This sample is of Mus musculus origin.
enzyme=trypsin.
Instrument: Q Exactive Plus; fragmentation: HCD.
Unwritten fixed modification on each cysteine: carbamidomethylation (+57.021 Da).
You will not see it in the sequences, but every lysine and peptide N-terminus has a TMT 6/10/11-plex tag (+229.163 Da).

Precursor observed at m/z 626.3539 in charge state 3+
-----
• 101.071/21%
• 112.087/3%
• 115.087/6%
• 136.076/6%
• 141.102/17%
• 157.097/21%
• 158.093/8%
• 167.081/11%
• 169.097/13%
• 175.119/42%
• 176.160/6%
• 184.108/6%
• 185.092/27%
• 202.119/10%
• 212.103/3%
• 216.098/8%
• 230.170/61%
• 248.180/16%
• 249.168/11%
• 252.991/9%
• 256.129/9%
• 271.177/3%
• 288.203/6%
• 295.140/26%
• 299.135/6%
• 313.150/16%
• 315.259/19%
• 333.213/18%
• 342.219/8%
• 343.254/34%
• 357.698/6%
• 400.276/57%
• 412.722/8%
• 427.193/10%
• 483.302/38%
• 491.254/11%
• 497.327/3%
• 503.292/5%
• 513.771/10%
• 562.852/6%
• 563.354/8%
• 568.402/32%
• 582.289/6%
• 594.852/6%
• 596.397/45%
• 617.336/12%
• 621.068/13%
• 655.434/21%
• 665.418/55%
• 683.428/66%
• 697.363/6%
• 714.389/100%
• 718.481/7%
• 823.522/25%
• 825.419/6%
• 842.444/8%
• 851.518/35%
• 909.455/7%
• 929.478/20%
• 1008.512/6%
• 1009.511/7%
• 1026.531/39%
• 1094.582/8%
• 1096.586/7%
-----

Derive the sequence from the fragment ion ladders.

Converting the precursor at m/z 626.3539 (3+) to neutral mass gives 1876.040 Da.

The y series goes from the C-terminus, and its starting value is water plus a proton (19.018):
y1 175.119: +156.101 = R
y2 288.203: +113.084 = L/I
y4 503.292: +215.089 = a gap that fits N + T, or Q + S (order open)
y5 617.336: +114.044 = N
y6 714.389: +97.053 = P
y7 842.444: +128.055 = Q
y8 929.478: +87.034 = S
y9 1026.531: +97.053 = P
Spacing between the final y ion and MH+: 850.52 = an unassigned stretch

In the b series, reading runs from the N-terminus and begins at a proton (1.007):
b1 343.254: +342.247 = L/I with the terminal +229.16
b2 400.276: +57.022 = G
b3 497.327: +97.051 = P
b4 596.397: +99.070 = V
b5 683.428: +87.031 = S
b7 851.518: +168.090 = a gap that fits A + P (order open)

What the steps support is LGPVS[gap 168.090]PSQPN[gap 215.089]LR; they leave the rest open. L stands for leucine or isoleucine, which have the same mass.

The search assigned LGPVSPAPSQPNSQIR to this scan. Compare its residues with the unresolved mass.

168.090 = PA (calculated 168.090)
215.089 = SQ (calculated 215.091)
Total: 1876.037 Da calculated, 1876.040 Da from the precursor.

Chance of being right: 0.99
Peak identities:
101.07,imm. Q
112.09,imm. R-NH3
141.10,internal-PA-CO
157.10,internal-SP-CO
158.09,y1-NH3
167.08,internal-SP-H2O
169.10,internal-PA
175.12,y1
184.11,internal-PN-CO
185.09,internal-SP
212.10,internal-PN
216.10,internal-SQ
230.17,cleaved tag
256.13,internal-SPA
271.18,y2-NH3
288.20,y2
295.14,internal-PSQ-H2O
299.14,internal-PNS
313.15,internal-PSQ
315.26,a1
343.25,b1
357.70,y6^2
400.28,b2
412.72,y7-H2O^2
427.19,internal-SQPN
497.33,b3
503.29,y4
513.77,y9^2
568.40,a4
596.40,b4
617.34,y5
655.43,a5
665.42,b5-H2O
683.43,b5
697.36,y6-NH3
714.39,y6
823.52,a7
825.42,y7-NH3
842.44,y7
851.52,b7
929.48,y8
1009.51,y9-NH3
1026.53,y9